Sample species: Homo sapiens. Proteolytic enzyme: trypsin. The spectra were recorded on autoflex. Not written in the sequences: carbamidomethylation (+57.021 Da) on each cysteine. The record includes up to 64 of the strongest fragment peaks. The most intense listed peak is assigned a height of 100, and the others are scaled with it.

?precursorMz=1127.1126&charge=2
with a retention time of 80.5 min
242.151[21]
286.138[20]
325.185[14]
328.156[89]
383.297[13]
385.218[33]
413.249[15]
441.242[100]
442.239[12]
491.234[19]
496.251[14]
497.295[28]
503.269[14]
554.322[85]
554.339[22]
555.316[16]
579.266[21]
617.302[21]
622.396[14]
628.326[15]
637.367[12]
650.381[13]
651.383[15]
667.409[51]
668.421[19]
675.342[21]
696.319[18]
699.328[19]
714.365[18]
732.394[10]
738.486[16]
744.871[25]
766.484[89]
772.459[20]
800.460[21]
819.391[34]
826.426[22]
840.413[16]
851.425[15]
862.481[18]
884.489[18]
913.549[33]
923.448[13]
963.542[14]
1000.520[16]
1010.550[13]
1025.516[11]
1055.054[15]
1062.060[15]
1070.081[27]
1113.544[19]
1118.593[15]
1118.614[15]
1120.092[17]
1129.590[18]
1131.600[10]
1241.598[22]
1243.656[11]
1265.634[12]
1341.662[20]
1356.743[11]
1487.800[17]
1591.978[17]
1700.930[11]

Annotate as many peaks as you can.
286.138 int. DVA, 328.156 b4+, 385.218 y3+, 413.249 a5+, 441.242 b5+, 496.251 y4-H2O+, 554.322 b6+, 650.381 b7-NH3+, 667.409 b7+, 714.365 y6+, 738.486 a8+, 766.484 b8+, 884.489 y8+, 913.549 b9+, 963.542 y17++, 1010.550 b10-NH3+, 1113.544 y10+, 1118.593 prec-NH3++

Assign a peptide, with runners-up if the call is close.
GAQAIIIVFNLNDVASLEHTK
P(correct): 99%

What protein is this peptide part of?
Ras-related protein Rab-34 (RAB34, Q9BZG1), residues 124 to 144.

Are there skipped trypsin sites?
None were missed.

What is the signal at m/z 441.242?
Peak m/z 441.242 -> b5+: the first 5 residues (GAQAI), charge 1+.